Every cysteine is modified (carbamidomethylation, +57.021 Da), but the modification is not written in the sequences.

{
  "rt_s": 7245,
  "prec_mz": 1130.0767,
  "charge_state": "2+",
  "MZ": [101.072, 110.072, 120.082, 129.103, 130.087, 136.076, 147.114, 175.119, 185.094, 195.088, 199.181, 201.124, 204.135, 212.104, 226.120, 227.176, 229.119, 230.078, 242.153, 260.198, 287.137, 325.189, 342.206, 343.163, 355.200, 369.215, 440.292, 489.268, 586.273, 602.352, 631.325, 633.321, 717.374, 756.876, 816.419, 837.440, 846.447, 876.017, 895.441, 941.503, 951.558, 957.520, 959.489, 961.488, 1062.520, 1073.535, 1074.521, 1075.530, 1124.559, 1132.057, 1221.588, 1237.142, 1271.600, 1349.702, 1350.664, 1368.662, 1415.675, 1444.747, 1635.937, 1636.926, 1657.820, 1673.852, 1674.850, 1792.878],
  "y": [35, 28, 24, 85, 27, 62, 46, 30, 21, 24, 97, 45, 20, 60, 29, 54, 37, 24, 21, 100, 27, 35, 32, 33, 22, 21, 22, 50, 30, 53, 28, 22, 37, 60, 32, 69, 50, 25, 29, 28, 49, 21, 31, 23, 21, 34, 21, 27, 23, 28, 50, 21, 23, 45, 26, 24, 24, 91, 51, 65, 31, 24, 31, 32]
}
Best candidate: LIDEDPNLKFDEIDINDLK
Confidence: almost certain
Runners-up: none
PTMs: none
Chemical formula: C100H159N23O36
Monoisotopic mass: 2258.1318 Da
Error: +3.1 ppm
Cleavages seen: 13 of 18
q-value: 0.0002
Protein: Protein-serine/threonine kinase (PDK2, A0A1D8PTU9)
Position in protein: 384-402
Species: Candida albicans
Peak labels:
120.082  immonium F
129.103  y1-H2O
130.087  y1-NH3
147.114  y1
199.181  a2
201.124  ID-CO internal
212.104  PN internal
227.176  b2
229.119  ID internal
230.078  ND internal
260.198  y2
325.189  PNL internal
342.206  b3
343.163  DIN internal
489.268  y4
586.273  b5
602.352  y5
717.374  y6
837.440  y14 2+
941.503  y8-H2O
959.489  y8
1073.535  y18 2+
1074.521  y9
1075.530  y9 isotope
1221.588  y10
1349.702  y11
1444.747  y12-H2O
1657.820  b14
1673.852  y14
1674.850  y14 isotope

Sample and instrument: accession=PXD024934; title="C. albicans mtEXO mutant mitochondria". The sample derives from Candida albicans. Isolated mitochondria; filter-aided sample preparation with trypsin digestion on 30 kDa spin filters; LC-MS/MS on an LTQ Orbitrap Elite. Recorded for this sample: material: isolated mitochondria; extract: FASP trypsin digest. Enzyme: trypsin. The peptide ions were fragmented by HCD; the mass spectrometer was LTQ Orbitrap Elite.